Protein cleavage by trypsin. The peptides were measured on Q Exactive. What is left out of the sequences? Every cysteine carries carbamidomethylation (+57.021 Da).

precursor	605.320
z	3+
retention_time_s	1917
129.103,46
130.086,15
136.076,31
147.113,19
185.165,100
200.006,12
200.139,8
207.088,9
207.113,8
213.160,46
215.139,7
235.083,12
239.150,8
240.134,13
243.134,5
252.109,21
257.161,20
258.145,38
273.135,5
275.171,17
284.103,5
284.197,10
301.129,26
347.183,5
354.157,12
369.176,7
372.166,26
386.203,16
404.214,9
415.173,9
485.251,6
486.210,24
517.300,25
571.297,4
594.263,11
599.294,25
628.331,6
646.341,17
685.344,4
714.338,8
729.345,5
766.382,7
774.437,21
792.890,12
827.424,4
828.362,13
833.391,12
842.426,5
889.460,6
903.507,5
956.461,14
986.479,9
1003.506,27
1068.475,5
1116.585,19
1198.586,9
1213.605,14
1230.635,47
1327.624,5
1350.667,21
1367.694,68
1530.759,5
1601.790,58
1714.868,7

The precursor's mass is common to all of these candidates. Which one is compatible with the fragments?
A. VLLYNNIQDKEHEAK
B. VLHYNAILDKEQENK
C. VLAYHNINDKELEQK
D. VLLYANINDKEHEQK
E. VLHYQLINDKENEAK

C

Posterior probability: 0.99
Fragment matches:
129.103,y1-H2O
130.086,y1-NH3
136.076,imm Y
147.113,y1
185.165,a2
213.160,b2
215.139,internal EL-CO
243.134,internal EL
252.109,internal HN
257.161,y2-H2O
258.145,y2-NH3
273.135,internal YH-CO
275.171,y2
284.197,b3
301.129,internal YH
372.166,internal AYH
386.203,y3-H2O
404.214,y3
415.173,internal YHN
485.251,internal LAYH
486.210,internal AYHN
517.300,y4
628.331,y5-H2O
646.341,y5
774.437,y6
792.890,y13-NH3^2+
889.460,y7
986.479,y8-NH3
1003.506,y8
1116.585,y9
1213.605,y10-NH3
1230.635,y10
1350.667,y11-NH3
1367.694,y11
1530.759,y12
1601.790,y13
1714.868,y14